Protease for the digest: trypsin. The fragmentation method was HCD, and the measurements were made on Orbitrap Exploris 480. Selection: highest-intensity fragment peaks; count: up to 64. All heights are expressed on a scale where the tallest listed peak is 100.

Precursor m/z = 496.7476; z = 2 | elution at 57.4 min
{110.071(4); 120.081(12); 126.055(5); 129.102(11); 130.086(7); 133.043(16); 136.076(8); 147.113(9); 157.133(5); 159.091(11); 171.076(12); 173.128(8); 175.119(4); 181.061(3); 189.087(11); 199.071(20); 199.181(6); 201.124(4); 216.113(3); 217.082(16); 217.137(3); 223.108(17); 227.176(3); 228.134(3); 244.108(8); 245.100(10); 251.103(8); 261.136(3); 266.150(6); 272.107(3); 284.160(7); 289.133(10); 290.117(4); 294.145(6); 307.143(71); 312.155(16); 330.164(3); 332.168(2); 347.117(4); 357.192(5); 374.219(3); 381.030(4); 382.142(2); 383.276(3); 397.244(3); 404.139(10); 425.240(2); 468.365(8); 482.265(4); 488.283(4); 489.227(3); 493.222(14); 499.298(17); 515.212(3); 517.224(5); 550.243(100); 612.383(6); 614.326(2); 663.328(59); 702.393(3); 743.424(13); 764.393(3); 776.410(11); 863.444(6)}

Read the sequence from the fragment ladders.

The precursor, m/z 496.7476 with charge state 2+, has neutral mass 991.481 Da.

y series, C-terminal residue first, counted from water plus a proton (19.018):
y1 147.113: +128.095 = K
y2 307.143: +160.030 = C(+57.02)
y3 493.222: +186.079 = W
y4 550.243: +57.021 = G
y5 663.328: +113.085 = L/I
y6 776.410: +113.082 = L/I
y7 863.444: +87.034 = S
Subtract the last y ion from the whole peptide (MH+): 129.04 = E

Stepping through the b ions from the N-terminus, beginning from a proton (1.007):
b2 217.082: +216.075 = a gap that may be D + T, or E + S (this step gives no order)
b3 330.164: +113.082 = L/I

The peptide matched here is ESILGWC[Carbamidomethyl]K; its mass is calculated as 991.480 Da. The ladders do not distinguish L from I.

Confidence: 99%
Annotation: y1-H2O (129.10), y1-NH3 (130.09), imm C(cam) (133.04), y1 (147.11), imm W (159.09), int(SI-CO) (173.13), a2 (189.09), b2-H2O (199.07), int(IL-CO) (199.18), int(SI) (201.12), int(GW-CO) (216.11), b2 (217.08), int(IL) (227.18), int(GW) (244.11), y2-H2O (289.13), y2-NH3 (290.12), y2 (307.14), b3-H2O (312.16), b3 (330.16), y5++ (332.17), int(WC[Carbamidomethyl]) (347.12), int(LGW) (357.19), int(GWC[Carbamidomethyl]) (404.14), b4-H2O (425.24), b5-H2O (482.27), y3 (493.22), int(LGWC[Carbamidomethyl]) (517.22), y4 (550.24), y5 (663.33), y6 (776.41), y7 (863.44)